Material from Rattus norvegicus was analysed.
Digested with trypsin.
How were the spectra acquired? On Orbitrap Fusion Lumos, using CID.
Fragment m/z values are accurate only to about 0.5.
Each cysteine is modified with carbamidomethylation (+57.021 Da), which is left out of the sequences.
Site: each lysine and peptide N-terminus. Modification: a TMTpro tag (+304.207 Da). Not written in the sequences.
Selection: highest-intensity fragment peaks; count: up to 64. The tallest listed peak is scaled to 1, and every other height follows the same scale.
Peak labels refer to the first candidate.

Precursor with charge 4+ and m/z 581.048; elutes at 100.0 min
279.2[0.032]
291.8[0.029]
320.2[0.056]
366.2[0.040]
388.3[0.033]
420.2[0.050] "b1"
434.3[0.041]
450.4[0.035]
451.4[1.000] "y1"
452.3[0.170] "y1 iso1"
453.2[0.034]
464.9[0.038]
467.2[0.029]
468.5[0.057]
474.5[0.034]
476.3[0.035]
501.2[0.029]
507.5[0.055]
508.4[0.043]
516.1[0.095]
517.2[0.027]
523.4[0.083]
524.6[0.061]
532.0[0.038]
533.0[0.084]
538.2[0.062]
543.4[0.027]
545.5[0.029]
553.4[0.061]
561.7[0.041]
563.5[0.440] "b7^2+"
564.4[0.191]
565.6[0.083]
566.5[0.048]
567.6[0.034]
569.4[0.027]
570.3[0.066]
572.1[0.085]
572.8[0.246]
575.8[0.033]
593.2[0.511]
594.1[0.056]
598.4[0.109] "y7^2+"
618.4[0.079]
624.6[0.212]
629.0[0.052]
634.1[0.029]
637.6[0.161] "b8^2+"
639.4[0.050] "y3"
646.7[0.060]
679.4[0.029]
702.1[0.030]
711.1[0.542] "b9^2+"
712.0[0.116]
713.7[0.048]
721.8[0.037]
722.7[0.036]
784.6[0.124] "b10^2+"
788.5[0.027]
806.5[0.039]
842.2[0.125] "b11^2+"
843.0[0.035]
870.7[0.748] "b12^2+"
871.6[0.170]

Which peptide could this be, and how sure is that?
DPPHNNFFFFDGMK
P(correct): 0.99